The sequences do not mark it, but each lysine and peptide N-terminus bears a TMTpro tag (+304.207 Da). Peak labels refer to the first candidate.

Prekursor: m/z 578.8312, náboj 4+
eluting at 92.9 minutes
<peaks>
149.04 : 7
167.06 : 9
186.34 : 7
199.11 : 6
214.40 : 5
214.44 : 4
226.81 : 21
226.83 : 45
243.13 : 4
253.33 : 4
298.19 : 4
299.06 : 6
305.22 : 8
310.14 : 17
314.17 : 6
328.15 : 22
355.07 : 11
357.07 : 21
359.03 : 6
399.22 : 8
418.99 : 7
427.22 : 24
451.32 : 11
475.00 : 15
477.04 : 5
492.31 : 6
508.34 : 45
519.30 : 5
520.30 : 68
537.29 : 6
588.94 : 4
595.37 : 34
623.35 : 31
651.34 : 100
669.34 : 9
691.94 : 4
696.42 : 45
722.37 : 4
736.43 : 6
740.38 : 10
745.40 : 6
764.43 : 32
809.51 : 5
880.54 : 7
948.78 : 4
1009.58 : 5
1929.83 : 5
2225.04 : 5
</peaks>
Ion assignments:
y1	451.32
y2	508.34
y3	595.37
y3++	298.19
y4	696.42
y5	809.51
y6	880.54
y7	1009.58
b2	520.30
b3	651.34
b4	764.43
a2	492.31
a3	623.35
a4	736.43
int PT	199.11
int LE	243.13
int PTE-H2O	310.14
int LEA	314.17
int PTE	328.15
int PTEV	427.22
int PTEVLE	669.34
tag ion	305.22
ID: TNMIPTEVLEAITSGK
Posterior probability: 99%
Modifications: only the fixed ones | Molecular formula: C89[13C]14H176N20[15N]4O32S | Calculated mass: 2311.2954 Da | Backbone bonds with an ion: 10 of 15 | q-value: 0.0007 | Species: Bdellovibrio bacteriovorus | Observed mass: 2311.296 Da

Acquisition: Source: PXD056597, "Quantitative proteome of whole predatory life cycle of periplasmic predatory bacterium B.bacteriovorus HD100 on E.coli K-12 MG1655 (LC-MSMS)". organism=Bdellovibrio bacteriovorus HD100. The sample: strain: HD100 and K-12 MG1655; material: cell pellet; genotype: wild type; medium: Ca/HEPES buffer. Digestion of the proteins employed trypsin. Run on Orbitrap Fusion Lumos.